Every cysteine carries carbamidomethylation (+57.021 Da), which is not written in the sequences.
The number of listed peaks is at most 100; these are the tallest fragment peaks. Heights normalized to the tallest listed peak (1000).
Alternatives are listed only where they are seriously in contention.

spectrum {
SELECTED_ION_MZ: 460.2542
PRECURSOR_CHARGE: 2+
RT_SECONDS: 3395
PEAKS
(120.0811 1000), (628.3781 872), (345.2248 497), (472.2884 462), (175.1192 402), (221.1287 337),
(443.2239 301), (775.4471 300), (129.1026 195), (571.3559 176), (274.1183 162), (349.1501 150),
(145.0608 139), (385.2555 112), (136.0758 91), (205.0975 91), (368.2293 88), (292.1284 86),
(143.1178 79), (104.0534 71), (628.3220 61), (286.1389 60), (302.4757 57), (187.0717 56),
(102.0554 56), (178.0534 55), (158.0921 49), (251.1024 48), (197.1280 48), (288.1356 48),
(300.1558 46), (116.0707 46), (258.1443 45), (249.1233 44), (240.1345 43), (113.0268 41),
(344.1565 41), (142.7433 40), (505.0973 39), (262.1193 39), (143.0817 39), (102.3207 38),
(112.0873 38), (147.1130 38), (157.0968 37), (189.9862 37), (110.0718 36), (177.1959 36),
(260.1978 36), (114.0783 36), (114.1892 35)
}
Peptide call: (carb)-TFGVSPLR 90%
Modifications: carbamylation on the N-terminus; Formula: C41H66N12O12; Share of listed intensity explained: 62%; Bond coverage: 6 of 7; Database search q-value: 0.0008; Taxon: Homo sapiens; Precursor neutral mass: 918.494 Da; Order not shown by the fragments: P6-L7
Explained peaks: 120.0811 imm F, 628.3781 y6, 472.2884 y4, 175.1192 y1, 775.4471 y7, 129.1026 int. GV-28, 571.3559 y5, 274.1183 b2-18, 349.1501 b3, 145.0608 b1, 385.2555 y3, 205.0975 int. FG, 368.2293 y3-17, 292.1284 b2, 158.0921 y1-17, 112.0873 imm R-17, 157.0968 int. GV

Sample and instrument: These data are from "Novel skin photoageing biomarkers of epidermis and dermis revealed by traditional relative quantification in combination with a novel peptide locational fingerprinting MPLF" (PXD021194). Organism of origin: Homo sapiens. Epidermis and dermis were separated with EDTA and homogenised in 8 M urea, digested with trypsin SMART beads, reduced, alkylated, extracted with ethyl acetate and desalted on R3 resin; CSH C18 nanoLC, Q Exactive HF, data-dependent acquisition. Recorded for this sample: material: skin epidermis. The digesting enzyme was trypsin. Fragmented using HCD.